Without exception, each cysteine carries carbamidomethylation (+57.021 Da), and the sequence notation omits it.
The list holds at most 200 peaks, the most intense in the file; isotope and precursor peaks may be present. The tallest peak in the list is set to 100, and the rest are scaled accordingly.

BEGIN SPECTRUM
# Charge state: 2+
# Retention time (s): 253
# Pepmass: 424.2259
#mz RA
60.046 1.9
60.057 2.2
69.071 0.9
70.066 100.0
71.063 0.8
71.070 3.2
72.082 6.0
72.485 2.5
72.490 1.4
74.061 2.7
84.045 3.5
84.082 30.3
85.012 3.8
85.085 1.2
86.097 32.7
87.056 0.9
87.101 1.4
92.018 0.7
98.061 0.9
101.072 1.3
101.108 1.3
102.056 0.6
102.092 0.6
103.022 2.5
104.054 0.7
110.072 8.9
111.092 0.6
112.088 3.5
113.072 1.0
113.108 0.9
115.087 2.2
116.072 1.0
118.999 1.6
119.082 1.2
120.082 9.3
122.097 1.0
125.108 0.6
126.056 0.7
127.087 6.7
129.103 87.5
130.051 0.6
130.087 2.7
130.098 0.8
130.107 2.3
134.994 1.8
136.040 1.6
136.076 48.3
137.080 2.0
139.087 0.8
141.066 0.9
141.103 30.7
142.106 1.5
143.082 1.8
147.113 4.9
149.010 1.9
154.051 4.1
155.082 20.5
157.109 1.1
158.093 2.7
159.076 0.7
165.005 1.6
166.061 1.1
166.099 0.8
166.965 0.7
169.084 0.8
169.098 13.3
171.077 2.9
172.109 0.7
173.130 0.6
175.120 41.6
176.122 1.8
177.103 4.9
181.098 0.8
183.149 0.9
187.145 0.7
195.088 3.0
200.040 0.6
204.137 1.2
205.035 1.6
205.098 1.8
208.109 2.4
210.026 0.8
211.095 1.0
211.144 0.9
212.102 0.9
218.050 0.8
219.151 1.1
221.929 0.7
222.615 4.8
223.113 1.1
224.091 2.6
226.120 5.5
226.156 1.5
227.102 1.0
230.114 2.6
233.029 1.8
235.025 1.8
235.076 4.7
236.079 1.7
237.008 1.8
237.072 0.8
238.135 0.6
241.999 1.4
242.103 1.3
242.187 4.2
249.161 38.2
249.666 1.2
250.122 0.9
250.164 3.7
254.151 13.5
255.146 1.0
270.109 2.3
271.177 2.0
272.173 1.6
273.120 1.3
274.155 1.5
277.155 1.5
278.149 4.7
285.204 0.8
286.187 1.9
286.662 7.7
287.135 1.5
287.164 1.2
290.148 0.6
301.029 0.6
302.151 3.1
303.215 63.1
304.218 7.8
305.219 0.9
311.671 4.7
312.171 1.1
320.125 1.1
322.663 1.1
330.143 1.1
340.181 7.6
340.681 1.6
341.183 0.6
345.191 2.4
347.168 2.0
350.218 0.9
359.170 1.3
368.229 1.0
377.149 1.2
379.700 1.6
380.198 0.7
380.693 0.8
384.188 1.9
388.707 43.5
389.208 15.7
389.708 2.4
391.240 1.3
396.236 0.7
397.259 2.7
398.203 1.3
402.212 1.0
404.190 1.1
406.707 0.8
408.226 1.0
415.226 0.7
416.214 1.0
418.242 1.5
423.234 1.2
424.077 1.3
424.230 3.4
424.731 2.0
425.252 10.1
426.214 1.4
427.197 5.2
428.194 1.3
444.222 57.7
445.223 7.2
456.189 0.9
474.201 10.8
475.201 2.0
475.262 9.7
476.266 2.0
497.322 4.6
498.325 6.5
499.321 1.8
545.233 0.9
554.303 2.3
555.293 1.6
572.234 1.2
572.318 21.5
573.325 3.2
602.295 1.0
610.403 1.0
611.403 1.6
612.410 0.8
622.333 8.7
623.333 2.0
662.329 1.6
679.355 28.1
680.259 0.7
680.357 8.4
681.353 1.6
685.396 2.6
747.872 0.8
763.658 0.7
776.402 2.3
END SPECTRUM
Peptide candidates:
1. APGFGDKR (prob. 0.99)
Chemical formula: C37H58N12O11 | Monoisotopic mass: 846.4348 Da | Mass error: +2.9 ppm | Matched intensity: 49% | Bond coverage: 7 of 7 | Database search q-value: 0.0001 | Neutral mass: 846.437 Da
Explained peaks:
70.066: imm. P
303.215: y2
388.707: y7^2
175.120: y1
141.103: a2
84.082: imm. K-NH3
679.355: y6
155.082: int. PG
389.208: y7^2 isotope
169.098: b2
474.201: int. PGFGD
475.262: y4
120.082: imm. F
622.333: y5
680.357: y6 isotope
304.218: y2 isotope
340.181: y6^2
127.087: int. PG-CO
226.120: b3
177.103: int. GF-CO
311.671: y5^2
112.088: imm. R-NH3
424.230: p^2
71.070: imm. P isotope
302.151: int. PGF
158.093: y1-NH3
389.708: y7^2 2nd isotope
208.109: b3-H2O
776.402: y7
476.266: y4 isotope
623.333: y5 isotope
475.201: int. PGFGD isotope
424.731: p^2 isotope
286.187: y2-NH3
205.098: int. GF
176.122: y1 isotope
379.700: y7-H2O^2
662.329: y6-NH3
340.681: y6^2 isotope
142.106: a2 isotope
418.242: y3
359.170: int. PGFG
101.108: imm. K
377.149: int. GFGD
85.085: imm. K-NH3 isotope
312.171: y5^2 isotope
157.109: y1-H2O
320.125: int. FGD
602.295: int. PGFGDK
305.219: y2 2nd isotope
545.233: b6
285.204: y2-H2O
238.135: y4^2
341.183: y6^2 2nd isotope

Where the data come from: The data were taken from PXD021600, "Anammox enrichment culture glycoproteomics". The study covers Candidatus Kuenenia stuttgartensis and Candidatus Brocadia sapporoensis. Protein cleavage by trypsin. Fragment spectra were generated by HCD and measured on Q Exactive.